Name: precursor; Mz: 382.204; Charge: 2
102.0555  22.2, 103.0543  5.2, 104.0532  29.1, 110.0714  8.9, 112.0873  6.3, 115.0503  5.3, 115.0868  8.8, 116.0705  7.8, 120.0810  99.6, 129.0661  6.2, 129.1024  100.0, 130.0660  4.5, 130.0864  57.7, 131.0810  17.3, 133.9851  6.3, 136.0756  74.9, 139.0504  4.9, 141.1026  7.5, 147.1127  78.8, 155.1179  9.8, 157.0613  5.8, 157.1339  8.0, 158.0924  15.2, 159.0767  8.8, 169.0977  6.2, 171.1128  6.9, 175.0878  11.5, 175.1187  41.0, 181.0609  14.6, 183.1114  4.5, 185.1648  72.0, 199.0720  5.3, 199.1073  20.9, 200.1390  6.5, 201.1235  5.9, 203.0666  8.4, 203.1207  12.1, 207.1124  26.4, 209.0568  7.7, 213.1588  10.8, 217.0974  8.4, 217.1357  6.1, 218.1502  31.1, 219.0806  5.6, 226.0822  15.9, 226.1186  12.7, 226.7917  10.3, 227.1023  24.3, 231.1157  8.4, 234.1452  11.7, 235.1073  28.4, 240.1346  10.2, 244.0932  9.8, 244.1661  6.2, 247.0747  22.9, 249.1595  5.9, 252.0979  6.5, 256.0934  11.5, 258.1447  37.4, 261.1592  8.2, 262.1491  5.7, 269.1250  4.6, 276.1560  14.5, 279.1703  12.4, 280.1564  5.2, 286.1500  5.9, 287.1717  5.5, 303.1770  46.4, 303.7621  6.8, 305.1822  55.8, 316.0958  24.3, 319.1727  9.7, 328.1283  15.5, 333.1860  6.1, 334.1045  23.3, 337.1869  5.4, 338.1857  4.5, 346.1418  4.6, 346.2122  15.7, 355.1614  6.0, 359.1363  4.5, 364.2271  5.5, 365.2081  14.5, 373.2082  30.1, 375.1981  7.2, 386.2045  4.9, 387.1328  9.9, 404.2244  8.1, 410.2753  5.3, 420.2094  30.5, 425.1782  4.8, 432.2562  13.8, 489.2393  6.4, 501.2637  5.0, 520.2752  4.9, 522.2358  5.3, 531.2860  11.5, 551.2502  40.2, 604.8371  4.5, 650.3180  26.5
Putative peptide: IVMDSAK 99%
Mods: none
Molecular formula: C32H58N8O11S
Calculated monoisotopic mass: 762.3946 Da
Bonds covered: 6 of 6
From protein: Nucleolar protein 56 (Nop56, Q8IGT5)
Location: 235-241
Species: Drosophila melanogaster
Order not fixed by the main ion series: none
Annotation: 147.1127 y1 | 218.1502 y2 | 305.1822 y3 | 420.2094 y4 | 551.2502 y5 | 650.3180 y6 | 213.1588 b2 | 129.1024 y1-H2O | 130.0864 y1-NH3 | 200.1390 y2-H2O | 201.1235 y2-NH3 | 287.1717 y3-H2O | 185.1648 a2 | 316.0958 internal MDS-H2O | 334.1045 internal MDS | 346.1418 internal VMD | 104.0532 M immonium

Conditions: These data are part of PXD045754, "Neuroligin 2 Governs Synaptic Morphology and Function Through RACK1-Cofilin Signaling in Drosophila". Organism of origin: Drosophila melanogaster. Sample conditions: extract: affinity pull-down. The digesting enzyme was trypsin. MS/MS on Q Exactive, fragmentation by HCD.